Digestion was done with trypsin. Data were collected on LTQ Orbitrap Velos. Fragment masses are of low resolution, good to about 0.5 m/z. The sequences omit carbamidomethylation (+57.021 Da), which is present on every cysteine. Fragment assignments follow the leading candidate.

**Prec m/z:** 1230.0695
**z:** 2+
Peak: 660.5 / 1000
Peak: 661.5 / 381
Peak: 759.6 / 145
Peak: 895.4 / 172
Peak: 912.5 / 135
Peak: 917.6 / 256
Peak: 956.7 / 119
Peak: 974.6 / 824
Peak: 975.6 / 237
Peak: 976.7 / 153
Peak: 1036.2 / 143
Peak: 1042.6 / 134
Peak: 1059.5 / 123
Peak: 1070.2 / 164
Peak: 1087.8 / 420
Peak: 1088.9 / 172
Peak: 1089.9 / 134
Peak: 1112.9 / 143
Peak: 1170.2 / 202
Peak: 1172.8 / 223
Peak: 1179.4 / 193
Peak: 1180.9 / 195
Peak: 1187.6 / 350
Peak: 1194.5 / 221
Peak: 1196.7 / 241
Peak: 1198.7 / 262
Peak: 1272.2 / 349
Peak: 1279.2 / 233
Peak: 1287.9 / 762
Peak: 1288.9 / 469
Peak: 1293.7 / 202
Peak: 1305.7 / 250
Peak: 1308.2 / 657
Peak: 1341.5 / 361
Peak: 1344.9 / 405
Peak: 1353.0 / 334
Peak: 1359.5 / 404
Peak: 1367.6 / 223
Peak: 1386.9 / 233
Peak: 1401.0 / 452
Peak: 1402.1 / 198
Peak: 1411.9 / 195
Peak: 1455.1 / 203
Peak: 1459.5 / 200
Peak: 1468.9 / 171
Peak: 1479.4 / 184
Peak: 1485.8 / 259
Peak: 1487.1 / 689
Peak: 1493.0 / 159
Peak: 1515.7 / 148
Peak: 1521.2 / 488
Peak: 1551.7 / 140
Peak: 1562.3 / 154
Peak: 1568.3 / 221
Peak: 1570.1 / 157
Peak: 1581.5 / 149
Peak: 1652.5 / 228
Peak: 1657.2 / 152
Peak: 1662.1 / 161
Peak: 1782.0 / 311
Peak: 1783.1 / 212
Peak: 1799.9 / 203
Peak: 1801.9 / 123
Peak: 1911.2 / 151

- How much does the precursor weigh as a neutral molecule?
  Applying (m/z − 1.00728) × 2 yields 2458.124 Da.

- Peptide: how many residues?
  Length: 22 residues.

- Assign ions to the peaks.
  660.5 is y6, 661.5 is y6 13C, 759.6 is y7, 895.4 is b7-NH3, 912.5 is b7, 917.6 is y9, 956.7 is y10-H2O, 974.6 is y10, 975.6 is y10 13C, 1042.6 is b8-NH3, 1059.5 is b8, 1087.8 is y11, 1088.9 is y11 13C, 1287.9 is y13, 1288.9 is y13 13C, 1401.0 is y14, 1402.1 is y14 13C, 1468.9 is b12-NH3, 1485.8 is b12, 1662.1 is y16, 1782.0 is b16-H2O, 1783.1 is b16-H2O 13C, 1799.9 is b16

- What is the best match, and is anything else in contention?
  M[+15.9949]DDEYQNFLAELGGTVPESSLK
Assignment confidence: 99%